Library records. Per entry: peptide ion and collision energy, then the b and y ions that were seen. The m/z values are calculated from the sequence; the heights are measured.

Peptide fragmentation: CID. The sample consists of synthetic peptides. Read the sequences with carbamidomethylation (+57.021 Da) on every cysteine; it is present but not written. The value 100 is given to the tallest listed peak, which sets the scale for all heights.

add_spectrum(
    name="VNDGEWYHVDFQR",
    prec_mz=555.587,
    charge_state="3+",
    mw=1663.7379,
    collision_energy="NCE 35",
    data=[(726.321,100,"y11++"),(668.807,31,"y10++"),(783.342,25,"y12++"),(575.775,24,"y8++"),(482.735,12,"y7++"),(640.296,7,"y9++"),(214.119,7,"b2"),(329.146,4,"b3"),(401.204,4,"y6++"),(664.341,3,"y5"),(565.273,3,"y4"),(450.246,3,"y3"),(515.210,2,"b5"),(801.400,1,"y6"),(501.209,1,"b8++"),(701.289,1,"b6"),(608.257,1,"b10++"),(964.464,1,"y7"),(386.167,1,"b4"),(550.743,1,"b9++"),(175.119,1,"y1"),(1001.411,1,"b8"),(303.178,1,"y2"),(864.352,1,"b7"),(745.820,1,"b12++"),(283.140,1,"y4++"),(1150.543,1,"y8"),(1279.585,1,"y9")]
)

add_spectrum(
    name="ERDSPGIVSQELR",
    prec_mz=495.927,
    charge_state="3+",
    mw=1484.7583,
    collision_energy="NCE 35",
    data=[(632.336,100,"y5"),(427.722,92,"b8++"),(366.206,60,"y6++"),(755.368,57,"b7"),(378.188,51,"b7++"),(656.331,50,"b12++"),(545.304,33,"y4"),(731.405,32,"y6"),(471.238,32,"b9++"),(316.672,31,"y5++"),(417.246,30,"y3"),(599.789,25,"b11++"),(535.267,23,"b10++"),(854.437,17,"b8"),(642.284,15,"b6"),(288.203,12,"y2"),(175.119,10,"y1"),(600.815,7,"y11++"),(422.748,3,"y7++"),(273.156,3,"y4++"),(488.210,2,"b4"),(244.609,2,"b4++"),(451.259,1,"y8++"),(844.489,1,"y7"),(941.469,1,"b9"),(321.646,1,"b6++"),(401.178,1,"b3"),(286.151,1,"b2"),(585.263,1,"b5"),(201.093,1,"b3++"),(293.135,1,"b5++"),(543.301,1,"y10++"),(901.510,1,"y8"),(209.126,1,"y3++"),(1085.595,1,"y10"),(1198.570,1,"b11"),(1069.527,1,"b10")]
)

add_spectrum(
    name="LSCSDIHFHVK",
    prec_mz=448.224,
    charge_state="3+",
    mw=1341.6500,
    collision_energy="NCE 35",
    data=[(571.774,100,"y9++"),(563.213,40,"b5"),(201.123,14,"b2"),(598.779,7,"b10++"),(530.309,7,"y4"),(334.187,6,"y5++"),(667.367,3,"y5"),(549.245,3,"b9++"),(407.182,3,"b7++"),(383.240,2,"y3"),(246.181,2,"y2"),(361.154,2,"b3"),(147.113,1,"y1"),(780.452,1,"y6"),(982.510,1,"y8"),(676.297,1,"b6"),(895.478,1,"y7"),(480.716,1,"b8++"),(813.356,1,"b7"),(1097.483,1,"b9"),(960.424,1,"b8")]
)

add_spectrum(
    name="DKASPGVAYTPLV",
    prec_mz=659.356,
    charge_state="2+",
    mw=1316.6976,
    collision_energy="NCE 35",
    data=[(328.174,100,"b7++"),(328.223,100,"y3"),(990.489,94,"b10"),(916.514,87,"y9"),(600.817,77,"b12++"),(402.198,47,"b4"),(889.441,41,"b9"),(429.271,40,"y4"),(592.334,25,"y5"),(726.378,25,"b8"),(1074.583,8,"y11"),(315.166,7,"b3"),(1003.546,7,"y10"),(544.275,7,"b11++"),(1200.626,4,"b12"),(556.273,4,"b6"),(231.170,3,"y2"),(495.748,3,"b10++"),(244.129,3,"b2"),(499.251,2,"b5"),(819.461,2,"y8"),(762.440,2,"y7"),(445.224,1,"b9++"),(663.371,1,"y6"),(1087.542,1,"b11"),(1202.678,1,"y12"),(655.341,1,"b7")]
)

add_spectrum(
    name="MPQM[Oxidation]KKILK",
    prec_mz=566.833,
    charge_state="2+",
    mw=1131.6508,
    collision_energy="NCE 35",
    data=[(501.312,100,"y8++"),(501.376,100,"y4"),(493.780,66,"b8++"),(986.553,34,"b8"),(452.786,28,"y7++"),(437.238,16,"b7++"),(873.469,16,"b7"),(776.506,13,"y6"),(373.281,12,"y3"),(904.565,12,"y7"),(632.289,11,"b5"),(760.384,10,"b6"),(260.197,9,"y2"),(1001.618,8,"y8"),(357.159,8,"b3"),(629.471,6,"y5"),(504.194,5,"b4"),(229.101,3,"b2"),(380.696,2,"b6++"),(388.757,1,"y6++"),(315.239,1,"y5++"),(251.192,1,"y4++")]
)

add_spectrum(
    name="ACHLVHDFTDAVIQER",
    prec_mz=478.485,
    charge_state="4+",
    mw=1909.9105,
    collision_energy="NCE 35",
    data=[(683.814,100,"b12++"),(634.280,67,"b11++"),(545.304,47,"y4"),(432.220,46,"y3"),(273.156,28,"y4++"),(493.906,12,"b13+++"),(598.761,9,"b10++"),(423.189,8,"b11+++"),(304.162,7,"y2"),(322.690,5,"y5++"),(740.356,3,"b13++"),(644.373,2,"y5"),(466.246,2,"y8++"),(216.614,2,"y3++"),(185.071,1,"b3++"),(536.593,1,"b14+++"),(175.119,1,"y1"),(358.208,1,"y6++"),(539.780,1,"y9++"),(399.510,1,"b10+++"),(541.248,1,"b9++"),(665.823,1,"y11++"),(581.286,1,"b5"),(417.190,1,"b7++"),(579.607,1,"b15+++"),(361.168,1,"b9+++"),(444.218,1,"y11+++"),(560.622,1,"y14+++"),(369.134,1,"b3"),(715.357,1,"y12++"),(715.410,1,"y6"),(597.293,1,"y10++"),(804.385,1,"b14++"),(327.485,1,"b8+++"),(232.075,1,"b2"),(241.613,1,"b4++"),(359.676,1,"b6++"),(1267.552,1,"b11"),(278.462,1,"b7+++"),(980.441,1,"b8"),(240.120,1,"b6+++"),(718.345,1,"b6"),(291.147,1,"b5++"),(482.218,1,"b4"),(868.907,1,"b15++"),(840.429,1,"y14++"),(833.372,1,"b7"),(490.724,1,"b8++"),(830.437,1,"y7"),(931.484,1,"y8"),(1366.621,1,"b12"),(1196.515,1,"b10")]
)

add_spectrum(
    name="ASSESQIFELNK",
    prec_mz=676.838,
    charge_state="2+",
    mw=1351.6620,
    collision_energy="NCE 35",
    data=[(650.351,100,"y5"),(503.282,61,"y4"),(978.525,46,"y8"),(979.437,46,"b9"),(703.326,43,"b7"),(763.435,41,"y6"),(850.394,34,"b8"),(597.804,28,"y10++"),(374.240,28,"y3"),(1092.521,24,"b10"),(891.493,22,"y7"),(1206.564,20,"b11"),(590.242,19,"b6"),(261.156,17,"y2"),(375.151,11,"b4"),(1107.568,10,"y9"),(1194.600,9,"y10"),(641.320,8,"y11++"),(554.288,7,"y9++"),(462.183,4,"b5"),(489.766,1,"y8++"),(246.108,1,"b3"),(382.221,1,"y6++"),(446.250,1,"y7++")]
)

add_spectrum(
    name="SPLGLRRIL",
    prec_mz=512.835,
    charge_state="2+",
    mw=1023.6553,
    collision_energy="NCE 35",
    data=[(390.746,100,"b7++"),(447.288,78,"b8++"),(401.287,18,"y3"),(469.319,15,"y8++"),(364.250,13,"y6++"),(185.092,12,"b2"),(298.176,12,"b3"),(355.198,11,"b4"),(624.383,10,"b6"),(780.484,8,"b7"),(420.793,8,"y7++"),(727.494,8,"y6"),(893.568,7,"b8"),(468.282,6,"b5"),(840.578,4,"y7"),(335.740,4,"y5++"),(245.186,3,"y2"),(557.388,3,"y4"),(279.198,2,"y4++"),(670.472,1,"y5"),(937.631,1,"y8")]
)

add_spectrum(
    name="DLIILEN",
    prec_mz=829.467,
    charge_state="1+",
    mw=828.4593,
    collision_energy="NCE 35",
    data=[(697.413,100,"b6"),(568.370,40,"b5"),(455.286,30,"b4"),(342.202,18,"b3"),(488.271,13,"y4"),(375.187,6,"y3"),(714.440,5,"y6"),(601.356,4,"y5"),(262.103,1,"y2"),(229.118,1,"b2")]
)

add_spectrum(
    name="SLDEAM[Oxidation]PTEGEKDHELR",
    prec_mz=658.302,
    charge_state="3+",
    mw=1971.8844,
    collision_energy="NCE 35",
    data=[(886.891,100,"y15++"),(764.857,45,"y13++"),(729.338,35,"y12++"),(829.378,34,"y14++"),(316.150,8,"b3"),(554.305,7,"y4"),(843.352,6,"b15++"),(288.203,5,"y2"),(797.426,4,"y6"),(201.123,4,"b2"),(445.193,3,"b4"),(556.770,3,"y9++"),(516.230,3,"b5"),(492.249,3,"y8++"),(607.294,3,"y10++"),(983.490,2,"y8"),(399.217,2,"y6++"),(417.246,2,"y3"),(669.331,2,"y5"),(760.318,1,"b7"),(1112.533,1,"y9"),(990.408,1,"b9"),(277.656,1,"y4++"),(710.301,1,"b13++"),(1310.634,1,"y11"),(663.265,1,"b6"),(861.366,1,"b8"),(926.469,1,"y7"),(943.433,1,"y16++"),(778.830,1,"b14++"),(899.894,1,"b16++"),(335.169,1,"y5++"),(1176.473,1,"b11"),(1419.594,1,"b13"),(209.126,1,"y3++"),(1213.581,1,"y10"),(652.787,1,"b12++"),(655.820,1,"y11++"),(1304.568,1,"b12"),(1047.430,1,"b10"),(1457.669,1,"y12")]
)

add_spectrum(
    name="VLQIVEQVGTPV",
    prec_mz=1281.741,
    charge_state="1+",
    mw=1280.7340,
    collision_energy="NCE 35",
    data=[(1067.609,100,"b10"),(909.540,43,"b8"),(810.472,10,"b7"),(966.562,8,"b9"),(682.413,2,"b6"),(553.371,1,"b5"),(1069.589,1,"y10"),(600.335,1,"y6"),(729.378,1,"y7"),(454.302,1,"b4"),(1164.662,1,"b11"),(828.446,1,"y8"),(941.530,1,"y9"),(472.277,1,"y5"),(1182.673,1,"y11"),(373.208,1,"y4")]
)

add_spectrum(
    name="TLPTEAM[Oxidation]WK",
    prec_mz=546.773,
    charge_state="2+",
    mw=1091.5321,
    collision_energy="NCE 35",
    data=[(439.707,100,"y7++"),(878.408,23,"y7"),(215.139,5,"b2"),(480.228,1,"y3"),(781.355,1,"y6"),(333.192,1,"y2"),(680.307,1,"y5"),(946.434,1,"b8"),(613.319,1,"b6"),(760.355,1,"b7"),(312.192,1,"b3"),(413.239,1,"b4"),(276.136,1,"y4++"),(340.657,1,"y5++"),(551.265,1,"y4"),(542.282,1,"b5")]
)

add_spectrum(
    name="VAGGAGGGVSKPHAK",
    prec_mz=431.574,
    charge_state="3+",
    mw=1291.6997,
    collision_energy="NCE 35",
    data=[(561.804,100,"y13++"),(597.323,26,"y14++"),(171.113,12,"b2"),(413.214,4,"b6"),(469.264,4,"y10++"),(469.756,4,"b12++"),(533.294,3,"y12++"),(504.783,2,"y11++"),(356.193,1,"b5"),(580.357,1,"y5"),(228.134,1,"b3"),(470.236,1,"b7"),(452.262,1,"y4"),(440.754,1,"y9++"),(412.243,1,"y8++"),(538.286,1,"b13++"),(334.198,1,"y6++"),(285.156,1,"b4"),(218.150,1,"y2"),(667.389,1,"y6"),(147.113,1,"y1"),(421.230,1,"b11++"),(527.257,1,"b8"),(823.478,1,"y8"),(626.326,1,"b9"),(226.634,1,"y4++"),(713.358,1,"b10")]
)

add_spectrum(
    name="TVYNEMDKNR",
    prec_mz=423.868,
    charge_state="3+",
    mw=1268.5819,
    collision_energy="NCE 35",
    data=[(201.123,100,"b2"),(584.774,31,"y9++"),(453.709,14,"y7++"),(175.119,5,"y1"),(417.257,4,"y3"),(332.166,3,"y5++"),(396.687,3,"y6++"),(364.187,2,"b3"),(607.272,2,"b5"),(663.324,1,"y5"),(209.132,1,"y3++"),(532.284,1,"y4"),(289.162,1,"y2"),(792.367,1,"y6"),(266.646,1,"y4++"),(738.313,1,"b6"),(491.221,1,"b8++"),(478.230,1,"b4"),(853.340,1,"b7"),(145.085,1,"y2++"),(906.410,1,"y7")]
)